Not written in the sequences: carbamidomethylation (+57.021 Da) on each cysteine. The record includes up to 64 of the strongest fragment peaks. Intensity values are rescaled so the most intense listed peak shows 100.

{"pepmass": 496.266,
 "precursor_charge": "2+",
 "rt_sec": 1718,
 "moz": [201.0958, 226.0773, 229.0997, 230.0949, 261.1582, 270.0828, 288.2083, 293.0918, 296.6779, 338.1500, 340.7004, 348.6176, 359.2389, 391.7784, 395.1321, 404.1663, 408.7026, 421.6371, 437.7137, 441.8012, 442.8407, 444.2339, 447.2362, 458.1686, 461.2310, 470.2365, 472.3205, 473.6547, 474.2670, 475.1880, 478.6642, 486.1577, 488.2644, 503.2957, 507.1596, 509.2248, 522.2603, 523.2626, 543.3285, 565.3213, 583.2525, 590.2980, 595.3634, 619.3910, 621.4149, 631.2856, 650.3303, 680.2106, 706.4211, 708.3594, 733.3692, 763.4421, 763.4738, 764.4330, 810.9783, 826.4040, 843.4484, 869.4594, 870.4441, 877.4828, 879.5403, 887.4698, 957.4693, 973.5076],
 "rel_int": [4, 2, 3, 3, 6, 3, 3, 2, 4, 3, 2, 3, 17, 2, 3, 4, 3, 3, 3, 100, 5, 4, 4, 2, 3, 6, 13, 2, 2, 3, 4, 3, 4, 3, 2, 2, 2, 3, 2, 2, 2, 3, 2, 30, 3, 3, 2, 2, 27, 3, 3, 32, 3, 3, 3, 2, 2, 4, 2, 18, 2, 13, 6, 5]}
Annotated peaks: 359.2389: y3; 472.3205: y4; 619.3910: y5; 706.4211: y6; 763.4421: y7; 877.4828: y8; 201.0958: a2
Proposed sequence: NNGSFLAIR
How sure: 0.99
Mods: none | Elemental formula: C43H70N14O13 | Share of listed intensity explained: 33% | Backbone bonds with an ion: 6 of 8 | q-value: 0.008 | Protein match: A disintegrin and metalloproteinase with thrombospondin motifs 1 (Adamts1, P97857) | Measured neutral mass: 990.517 Da | Order taken from the database: A7-R9

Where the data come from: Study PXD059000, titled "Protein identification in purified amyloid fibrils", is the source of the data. The sample is from Mus musculus. Sample details: health: AL amyloidosis; material: heart; extract: purified amyloid fibrils. The digestion used trypsin. Instrument for these spectra: timsTOF Pro 2.